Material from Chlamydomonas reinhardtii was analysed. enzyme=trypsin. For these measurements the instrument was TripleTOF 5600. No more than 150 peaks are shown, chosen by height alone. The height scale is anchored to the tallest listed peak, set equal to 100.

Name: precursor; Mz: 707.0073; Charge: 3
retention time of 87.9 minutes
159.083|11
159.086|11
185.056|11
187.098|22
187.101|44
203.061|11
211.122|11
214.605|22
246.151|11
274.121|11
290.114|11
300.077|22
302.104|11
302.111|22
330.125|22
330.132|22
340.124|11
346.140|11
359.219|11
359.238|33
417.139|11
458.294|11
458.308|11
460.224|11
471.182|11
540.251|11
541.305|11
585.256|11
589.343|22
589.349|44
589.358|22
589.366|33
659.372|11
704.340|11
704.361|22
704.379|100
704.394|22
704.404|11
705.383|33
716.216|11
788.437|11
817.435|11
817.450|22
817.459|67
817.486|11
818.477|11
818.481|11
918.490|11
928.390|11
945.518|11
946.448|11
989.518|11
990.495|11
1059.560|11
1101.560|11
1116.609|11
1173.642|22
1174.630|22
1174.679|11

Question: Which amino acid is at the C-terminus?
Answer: Arginine (R).

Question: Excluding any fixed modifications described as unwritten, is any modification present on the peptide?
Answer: None to report.

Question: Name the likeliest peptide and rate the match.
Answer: DVDWDDSLGGNQLDMVLAR, secure, 99%

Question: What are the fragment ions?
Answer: 330.132 -> b_3, 346.140 -> int DMV, 359.238 -> y_3, 417.139 -> int DWD, 458.308 -> y_4, 589.349 -> y_5, 704.379 -> y_6, 705.383 -> y_6 iso1, 817.459 -> y_7, 945.518 -> y_8, 1059.560 -> y_9

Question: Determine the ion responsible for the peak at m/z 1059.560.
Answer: The ion observed at m/z 1059.560 is y_9. It represents the last 9 residues (NQLDMVLAR), charge 1+.

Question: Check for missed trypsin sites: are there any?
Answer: Missed sites: 0.

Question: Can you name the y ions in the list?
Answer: y3, y4, y5, y6, y7, y8 and y9.

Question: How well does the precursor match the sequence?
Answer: Compared with the calculated m/z (706.9969), the error amounts to +14.8 ppm.